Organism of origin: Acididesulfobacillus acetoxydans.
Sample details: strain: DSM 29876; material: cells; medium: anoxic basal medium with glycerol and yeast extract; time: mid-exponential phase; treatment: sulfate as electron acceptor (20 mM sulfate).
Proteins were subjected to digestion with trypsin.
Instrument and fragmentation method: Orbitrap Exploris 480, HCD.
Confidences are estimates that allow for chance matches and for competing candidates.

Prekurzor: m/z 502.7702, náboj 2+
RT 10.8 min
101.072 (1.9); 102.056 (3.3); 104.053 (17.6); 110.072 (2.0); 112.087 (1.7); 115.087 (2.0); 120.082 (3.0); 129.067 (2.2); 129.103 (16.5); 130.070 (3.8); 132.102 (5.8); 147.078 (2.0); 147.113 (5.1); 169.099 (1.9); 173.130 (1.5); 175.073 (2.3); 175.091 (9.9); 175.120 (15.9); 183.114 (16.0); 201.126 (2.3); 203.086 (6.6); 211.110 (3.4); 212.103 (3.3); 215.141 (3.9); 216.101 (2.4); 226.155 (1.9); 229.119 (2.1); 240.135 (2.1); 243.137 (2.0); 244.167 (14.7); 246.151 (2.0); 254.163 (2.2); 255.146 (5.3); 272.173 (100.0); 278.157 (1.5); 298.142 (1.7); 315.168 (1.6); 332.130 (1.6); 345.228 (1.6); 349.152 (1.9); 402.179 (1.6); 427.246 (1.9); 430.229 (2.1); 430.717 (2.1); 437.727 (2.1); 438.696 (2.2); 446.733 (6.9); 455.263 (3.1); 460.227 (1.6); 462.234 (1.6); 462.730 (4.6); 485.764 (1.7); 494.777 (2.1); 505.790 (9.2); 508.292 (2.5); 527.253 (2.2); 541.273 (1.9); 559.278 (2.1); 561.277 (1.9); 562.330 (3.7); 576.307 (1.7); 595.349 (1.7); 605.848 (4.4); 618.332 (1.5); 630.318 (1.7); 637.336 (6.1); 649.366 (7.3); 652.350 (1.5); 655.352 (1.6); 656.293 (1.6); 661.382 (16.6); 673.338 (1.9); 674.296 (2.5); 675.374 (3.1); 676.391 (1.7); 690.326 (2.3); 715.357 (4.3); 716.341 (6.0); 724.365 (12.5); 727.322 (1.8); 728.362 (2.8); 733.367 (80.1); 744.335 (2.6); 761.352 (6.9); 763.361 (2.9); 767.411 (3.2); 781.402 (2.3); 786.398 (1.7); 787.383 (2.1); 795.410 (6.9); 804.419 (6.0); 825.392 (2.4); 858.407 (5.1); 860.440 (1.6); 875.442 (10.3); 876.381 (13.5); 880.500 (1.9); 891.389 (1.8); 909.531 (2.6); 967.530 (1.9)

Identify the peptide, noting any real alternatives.
QSVFRDPR [very strong, 99%]

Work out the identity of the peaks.
a1 = 101.072 | immonium R-NH3 = 112.087 | immonium F = 120.082 | y1 = 175.120 | b2 = 216.101 | y2-H2O = 254.163 | y2-NH3 = 255.146 | y2 = 272.173 | b3-NH3 = 298.142 | b3 = 315.168 | y7-NH3++ = 430.229 | b4 = 462.234 | b6-H2O = 715.357 | b6-NH3 = 716.341 | b6 = 733.367
Another precursor seems to contribute: MAEKTEANL, 2+, precursor 503.75. Ions: y1 = 132.102 | b2 = 203.086 | b3 = 332.130 | b4 = 460.227 | b5 = 561.277 | y6 = 675.374 | b7 = 761.352 | y7 = 804.419